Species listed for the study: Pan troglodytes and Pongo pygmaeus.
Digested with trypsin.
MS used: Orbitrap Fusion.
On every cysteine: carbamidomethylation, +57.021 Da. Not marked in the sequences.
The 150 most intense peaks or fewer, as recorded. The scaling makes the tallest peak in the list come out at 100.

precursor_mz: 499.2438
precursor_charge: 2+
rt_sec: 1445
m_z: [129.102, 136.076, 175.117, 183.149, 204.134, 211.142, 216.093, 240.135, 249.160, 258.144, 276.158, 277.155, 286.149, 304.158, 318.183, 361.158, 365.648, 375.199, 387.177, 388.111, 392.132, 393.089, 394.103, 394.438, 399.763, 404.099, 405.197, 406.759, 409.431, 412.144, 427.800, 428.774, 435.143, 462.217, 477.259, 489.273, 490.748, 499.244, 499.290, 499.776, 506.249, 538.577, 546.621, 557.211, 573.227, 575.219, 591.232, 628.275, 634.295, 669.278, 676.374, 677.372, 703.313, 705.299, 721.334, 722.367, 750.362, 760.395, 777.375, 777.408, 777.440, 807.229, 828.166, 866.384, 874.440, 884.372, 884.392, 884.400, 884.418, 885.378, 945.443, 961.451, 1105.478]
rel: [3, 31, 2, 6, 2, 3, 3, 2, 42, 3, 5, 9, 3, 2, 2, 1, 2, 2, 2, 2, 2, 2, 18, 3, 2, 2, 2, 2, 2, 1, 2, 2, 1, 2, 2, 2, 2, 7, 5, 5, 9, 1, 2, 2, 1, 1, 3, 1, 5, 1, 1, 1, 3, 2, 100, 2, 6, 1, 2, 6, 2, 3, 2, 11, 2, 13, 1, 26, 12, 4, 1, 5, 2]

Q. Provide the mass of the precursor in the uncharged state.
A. It comes to 996.473 Da, via (m/z − 1.00728) × 2.

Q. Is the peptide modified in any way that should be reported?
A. The answer is no.

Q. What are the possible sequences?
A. IYSQTEEK (99%)

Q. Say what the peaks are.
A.
- y2, 276.158
- y3, 405.197
- y4, 506.249
- y5, 634.295
- y6, 721.334
- y7, 884.400
- b2, 277.155
- y1-H2O, 129.102
- y2-H2O, 258.144
- y6-H2O, 703.313
- y7-H2O, 866.384
- b6-NH3, 705.299
- a2, 249.160
- parent 2+, 499.244
- imm. Y, 136.076

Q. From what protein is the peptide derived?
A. Semenogelin I isoform a preproprotein (SEMG1, A4K2P2, Pan troglodytes), residues 314 to 321; number of other genes with the same peptide: 1.

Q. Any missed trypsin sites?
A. Zero missed sites.